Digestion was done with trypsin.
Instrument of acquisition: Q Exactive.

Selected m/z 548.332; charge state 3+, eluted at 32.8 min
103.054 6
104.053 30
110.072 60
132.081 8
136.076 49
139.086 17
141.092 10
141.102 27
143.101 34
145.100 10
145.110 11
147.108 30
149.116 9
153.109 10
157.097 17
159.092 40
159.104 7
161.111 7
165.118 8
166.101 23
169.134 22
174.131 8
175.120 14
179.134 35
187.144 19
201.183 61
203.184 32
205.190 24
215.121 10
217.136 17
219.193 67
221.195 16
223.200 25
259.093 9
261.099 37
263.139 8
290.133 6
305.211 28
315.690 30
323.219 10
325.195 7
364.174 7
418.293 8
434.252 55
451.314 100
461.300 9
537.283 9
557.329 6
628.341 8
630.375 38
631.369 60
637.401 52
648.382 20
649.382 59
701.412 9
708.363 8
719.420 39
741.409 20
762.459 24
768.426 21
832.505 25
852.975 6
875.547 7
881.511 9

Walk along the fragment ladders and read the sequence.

Precursor neutral mass is 1641.974 Da (m/z 548.332, charge state 3+).

We read the y series from the C-terminus, starting from water plus a proton (19.018):
y1 451.314: +432.296 = K(+304.21)
y2 637.401: +186.087 = W
y3 768.426: +131.025 = M
y4 881.511: +113.085 = L/I
What is left from the last y ion to MH+: 761.47 = residues left unassigned

Starting from a proton (1.007), the b series reads from the N-terminus:
b ion 649.382: +648.375 = residues left unassigned
b ion 762.459: +113.077 = L/I
b ion 875.547: +113.088 = L/I
Difference between MH+ less water and the last b ion: 749.42 = residues left unassigned

From these steps alone: <gap 648.375>LLMWK[iTRAQ8plex]. L stands for leucine or isoleucine, which have the same mass.

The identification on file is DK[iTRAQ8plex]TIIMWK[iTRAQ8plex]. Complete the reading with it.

- DK[iTRAQ8plex]T: calculated 648.375, observed 648.375
The whole peptide comes to 1641.974 Da, against 1641.974 measured.

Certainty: 98%
Peak labels: 451.314 = y1+; 637.401 = y2+; 768.426 = y3+; 881.511 = y4+; 649.382 = b3+; 325.195 = b3++; 762.459 = b4+; 875.547 = b5+; 631.369 = b3-H2O+; 104.053 = imm. M; 159.092 = imm. W; 305.211 = intact tag